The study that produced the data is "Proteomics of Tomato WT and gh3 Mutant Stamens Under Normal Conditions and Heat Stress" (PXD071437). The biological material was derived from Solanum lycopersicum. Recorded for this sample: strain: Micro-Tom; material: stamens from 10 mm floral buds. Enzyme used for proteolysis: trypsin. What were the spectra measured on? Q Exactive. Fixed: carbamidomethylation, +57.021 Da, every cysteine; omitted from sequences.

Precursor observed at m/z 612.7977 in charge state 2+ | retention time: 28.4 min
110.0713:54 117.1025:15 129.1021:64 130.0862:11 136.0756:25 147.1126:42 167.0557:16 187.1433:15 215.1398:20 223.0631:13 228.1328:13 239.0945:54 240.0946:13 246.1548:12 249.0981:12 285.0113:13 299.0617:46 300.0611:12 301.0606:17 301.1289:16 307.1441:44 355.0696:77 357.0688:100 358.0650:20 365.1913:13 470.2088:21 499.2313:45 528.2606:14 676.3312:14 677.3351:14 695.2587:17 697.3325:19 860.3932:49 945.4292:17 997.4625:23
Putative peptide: VQHYVQYCK, probability 99%
Molecular formula: C55H81N15O15S
Calculated mass: 1223.5757 Da
Bond coverage: 6 of 8
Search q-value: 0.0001
Protein match: Chitin-binding type-1 domain-containing protein (LOC101243897, A0A3Q7GW82)
Location: 269-277
Protein's organism: Solanum lycopersicum
Neutral mass: 1223.581 Da
Residues whose order the peaks leave open: V1-Q2, V5-Q6
Labelled peaks: 129.1021 -> y1-18 | 110.0713 -> imm(H) | 860.3932 -> y6 | 499.2313 -> y7^2 | 307.1441 -> y2 | 147.1126 -> y1 | 136.0756 -> imm(Y) | 997.4625 -> y7 | 470.2088 -> y3 | 697.3325 -> y5 | 528.2606 -> b4 | 228.1328 -> b2 | 365.1913 -> b3 | 130.0862 -> y1-17